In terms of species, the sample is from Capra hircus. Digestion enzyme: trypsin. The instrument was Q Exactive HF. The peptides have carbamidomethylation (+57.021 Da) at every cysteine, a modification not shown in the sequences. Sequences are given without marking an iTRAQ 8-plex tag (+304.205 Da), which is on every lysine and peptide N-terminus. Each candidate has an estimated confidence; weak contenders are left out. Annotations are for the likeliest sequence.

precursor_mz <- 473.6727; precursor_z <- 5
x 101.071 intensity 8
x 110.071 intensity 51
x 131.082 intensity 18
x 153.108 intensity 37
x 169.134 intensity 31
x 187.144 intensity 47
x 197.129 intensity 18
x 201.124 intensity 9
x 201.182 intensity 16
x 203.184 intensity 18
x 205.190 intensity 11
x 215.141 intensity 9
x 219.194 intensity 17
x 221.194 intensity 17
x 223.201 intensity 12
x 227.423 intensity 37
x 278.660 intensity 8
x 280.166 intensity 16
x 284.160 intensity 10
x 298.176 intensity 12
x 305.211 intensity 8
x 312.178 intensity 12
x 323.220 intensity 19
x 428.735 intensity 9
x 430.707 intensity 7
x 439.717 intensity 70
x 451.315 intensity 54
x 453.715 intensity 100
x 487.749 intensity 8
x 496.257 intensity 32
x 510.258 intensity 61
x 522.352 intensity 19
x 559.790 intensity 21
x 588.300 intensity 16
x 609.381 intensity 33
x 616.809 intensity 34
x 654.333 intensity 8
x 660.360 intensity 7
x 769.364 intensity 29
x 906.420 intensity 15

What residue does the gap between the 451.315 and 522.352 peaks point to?
The peaks are 71.037 apart, matching alanine (A) with residue mass 71.037.

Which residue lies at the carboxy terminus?
Residue: lysine (K).

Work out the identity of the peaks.
451.32	y1
522.35	y2
609.38	y3
654.33	b3
769.36	b4
906.42	b5
453.72	b5²⁺
510.26	b6²⁺
559.79	b7²⁺
588.30	b8²⁺
616.81	b9²⁺
169.13	int PV-CO
197.13	int PV
201.12	int VT
280.17	int PVT-H2O
298.18	int PVT
110.07	imm. H
305.21	whole tag

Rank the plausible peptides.
DSFDHLVGGIPVTLSAK
Confidence: high, 99%
Other contenders: none close

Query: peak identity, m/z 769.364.
The peak at m/z 769.364 comes from b4, that is, the first 4 residues (DSFD), charge 1+.